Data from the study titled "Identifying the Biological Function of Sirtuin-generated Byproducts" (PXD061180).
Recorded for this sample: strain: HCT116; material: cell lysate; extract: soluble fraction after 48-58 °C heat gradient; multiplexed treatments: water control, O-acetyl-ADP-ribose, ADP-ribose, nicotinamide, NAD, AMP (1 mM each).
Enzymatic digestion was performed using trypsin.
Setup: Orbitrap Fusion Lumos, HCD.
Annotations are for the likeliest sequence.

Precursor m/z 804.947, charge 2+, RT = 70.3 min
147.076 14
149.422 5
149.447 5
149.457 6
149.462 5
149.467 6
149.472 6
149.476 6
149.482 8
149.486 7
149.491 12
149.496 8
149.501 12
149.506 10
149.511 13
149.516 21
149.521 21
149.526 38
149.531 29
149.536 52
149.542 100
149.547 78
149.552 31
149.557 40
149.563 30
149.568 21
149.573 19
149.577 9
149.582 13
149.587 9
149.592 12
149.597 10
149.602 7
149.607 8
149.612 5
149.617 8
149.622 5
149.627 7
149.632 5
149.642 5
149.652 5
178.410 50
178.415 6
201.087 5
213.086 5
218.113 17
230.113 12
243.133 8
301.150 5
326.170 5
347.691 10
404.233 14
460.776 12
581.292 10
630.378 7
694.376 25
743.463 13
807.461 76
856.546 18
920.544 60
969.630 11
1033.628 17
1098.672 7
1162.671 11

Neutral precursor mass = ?
Computed: 1607.879 Da. Method: (m/z − 1.00728) × 2.

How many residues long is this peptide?
11 residues in total.

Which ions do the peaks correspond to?
y1 +Q (147.076), y2 +A (218.113), b2 +(tmtpro)-M(ox)E (581.292), b3 +L (694.376), b4 +L (807.461), b5 +I (920.544), b6 +L (1033.628), b7 +E (1162.671), y2-NH3 (201.087), b3-CH4SO (630.378), b4-CH4SO (743.463), b5-CH4SO (856.546), b6-CH4SO (969.630), b7-CH4SO (1098.672), int. TQA (301.150)

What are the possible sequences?
* (tmtpro)-M(ox)ELLILETQAQ	almost certain, 99%

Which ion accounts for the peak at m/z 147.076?
You are looking at y1 at m/z 147.076, which corresponds to the last residue (Q), charge 1+.

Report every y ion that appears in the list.
y1 and y2.